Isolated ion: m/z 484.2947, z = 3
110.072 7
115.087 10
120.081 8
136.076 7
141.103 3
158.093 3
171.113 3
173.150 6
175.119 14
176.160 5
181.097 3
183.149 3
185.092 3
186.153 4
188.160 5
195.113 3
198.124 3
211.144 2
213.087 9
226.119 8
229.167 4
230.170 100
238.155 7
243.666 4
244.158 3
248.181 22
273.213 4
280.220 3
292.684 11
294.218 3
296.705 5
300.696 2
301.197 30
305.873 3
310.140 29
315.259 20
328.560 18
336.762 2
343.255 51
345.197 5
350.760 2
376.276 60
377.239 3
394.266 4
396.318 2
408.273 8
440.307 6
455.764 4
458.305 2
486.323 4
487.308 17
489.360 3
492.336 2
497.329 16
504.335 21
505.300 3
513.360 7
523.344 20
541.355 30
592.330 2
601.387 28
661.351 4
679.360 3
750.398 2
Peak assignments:
y1 +K[+229.1629] 376.28
y2 +Q 504.34
y3 +P 601.39
y3++ 301.20
y6++ +PPD 455.76
b1 +[+229.1629]-L 343.26
b2 +P 440.31
b3 +T 541.36
y2-H2O 486.32
y2-NH3 487.31
y2-NH3++ 244.16
y3-NH3++ 292.68
b3-H2O 523.34
a1 315.26
a3 513.36
PD-CO internal 185.09
PP internal 195.11
PQ-CO internal 198.12
PD internal 213.09
PQ internal 226.12
PPD internal 310.14
cleaved tag 230.17
Best match: [+229.1629]-LPTPPDPQK[+229.1629]
Probability correct: 0.99
PTMs: a TMT 6/10/11-plex tag on the N-terminus and a TMT 6/10/11-plex tag on K9
Elemental formula: C61[13C]8H113N13[15N]2O18
Share of listed intensity explained: 68%
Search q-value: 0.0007
Order taken from the database: P4-D6

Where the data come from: The sample derives from Emiliania huxleyi. Enzyme used for proteolysis: trypsin. The fragmentation method was HCD, and the measurements were made on Q Exactive HF.